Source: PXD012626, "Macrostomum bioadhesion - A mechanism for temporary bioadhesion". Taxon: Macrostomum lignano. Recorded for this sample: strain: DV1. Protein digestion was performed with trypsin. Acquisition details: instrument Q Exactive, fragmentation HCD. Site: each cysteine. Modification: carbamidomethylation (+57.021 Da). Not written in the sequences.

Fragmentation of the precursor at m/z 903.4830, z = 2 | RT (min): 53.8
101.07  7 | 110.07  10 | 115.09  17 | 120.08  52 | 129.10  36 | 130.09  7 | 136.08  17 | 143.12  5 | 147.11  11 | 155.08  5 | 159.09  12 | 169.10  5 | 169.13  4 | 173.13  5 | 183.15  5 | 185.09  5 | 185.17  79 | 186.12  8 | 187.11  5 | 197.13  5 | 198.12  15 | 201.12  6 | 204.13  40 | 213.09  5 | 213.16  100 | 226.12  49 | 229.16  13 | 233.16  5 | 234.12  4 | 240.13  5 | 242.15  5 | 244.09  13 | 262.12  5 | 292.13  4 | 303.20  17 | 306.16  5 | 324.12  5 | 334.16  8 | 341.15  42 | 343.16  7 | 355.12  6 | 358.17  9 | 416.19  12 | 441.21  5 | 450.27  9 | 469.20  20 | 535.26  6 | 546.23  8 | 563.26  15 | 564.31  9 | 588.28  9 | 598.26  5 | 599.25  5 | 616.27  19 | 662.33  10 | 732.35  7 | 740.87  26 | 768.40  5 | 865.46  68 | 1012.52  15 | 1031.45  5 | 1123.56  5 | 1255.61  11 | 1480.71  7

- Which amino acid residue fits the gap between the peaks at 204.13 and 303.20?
  Gap: 99.07 | Match: valine (V) | Residue mass: 99.07

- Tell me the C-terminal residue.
  Lysine, i.e. K.

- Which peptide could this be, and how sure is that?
  #1 VLIPQDQFPGFNFVGK | 99%

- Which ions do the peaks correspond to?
  * 101.07 = imm(Q)
* 120.08 = imm(F)
* 129.10 = y1-H2O
* 130.09 = y1-NH3
* 147.11 = y1
* 155.08 = int. PG
* 185.17 = a2
* 186.12 = y2-H2O
* 187.11 = y2-NH3
* 198.12 = int. PQ-CO
* 204.13 = y2
* 213.16 = b2
* 226.12 = int. PQ
* 234.12 = int. FN-CO
* 244.09 = int. QD
* 262.12 = int. FN
* 303.20 = y3
* 341.15 = int. PQD
* 416.19 = int. PGFN
* 450.27 = y4
* 469.20 = int. PQDQ
* 563.26 = int. PGFNF
* 564.31 = y5
* 616.27 = int. PQDQF
* 662.33 = int. PGFNFV
* 732.35 = y13-NH3 2+
* 740.87 = y13 2+
* 768.40 = y7
* 865.46 = y8
* 1012.52 = y9
* 1123.56 = y10-NH3
* 1255.61 = y11
* 1480.71 = y13

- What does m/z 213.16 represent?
  m/z 213.16 is assigned as b2, that is, the first 2 residues (VL), charge 1+.

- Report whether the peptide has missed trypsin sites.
  The peptide contains none.

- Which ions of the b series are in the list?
  b2.